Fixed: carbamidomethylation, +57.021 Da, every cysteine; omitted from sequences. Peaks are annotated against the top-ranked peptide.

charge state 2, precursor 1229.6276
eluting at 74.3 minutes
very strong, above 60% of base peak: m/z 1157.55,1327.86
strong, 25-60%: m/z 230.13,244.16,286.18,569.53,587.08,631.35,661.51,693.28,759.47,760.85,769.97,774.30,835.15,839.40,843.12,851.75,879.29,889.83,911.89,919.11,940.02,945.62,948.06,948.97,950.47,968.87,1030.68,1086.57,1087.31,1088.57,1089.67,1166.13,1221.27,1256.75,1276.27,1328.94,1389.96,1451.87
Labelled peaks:
b3	286.18
y5	631.35
y6	759.47
b7	774.30
y15 2+	843.12
y18 2+	1030.68
y9	1086.57
y19 2+	1087.31
y10	1157.55
y11	1256.75
y12	1327.86
y12 isotope	1328.94
b14-H2O	1451.87
Rank 1: ADVIFLDLEDAVAPDDKEQARK
Confidence: 0.90
Mods: none | Formula: C107H172N28O38 | Monoisotopic mass: 2457.2387 Da | Matched intensity: 39% | Bonds covered: 9 of 21 | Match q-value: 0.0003 | Source protein: CoA ester lyase (mclA, P71503) | Observed mass: 2457.241 Da | Residues whose order the peaks leave open: A1-V3, F5-D7, L8-D10, P14-D16, E18-K22

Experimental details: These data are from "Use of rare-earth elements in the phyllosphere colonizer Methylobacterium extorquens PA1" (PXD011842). The sample is from Methylorubrum extorquens PA1. Recorded for this sample: strain: PA1; material: bacterial cells. Proteins were subjected to digestion with trypsin. Note that the data were acquired on Orbitrap Fusion with HCD fragmentation. Fragments were measured at unit resolution, so match them within 0.5 m/z.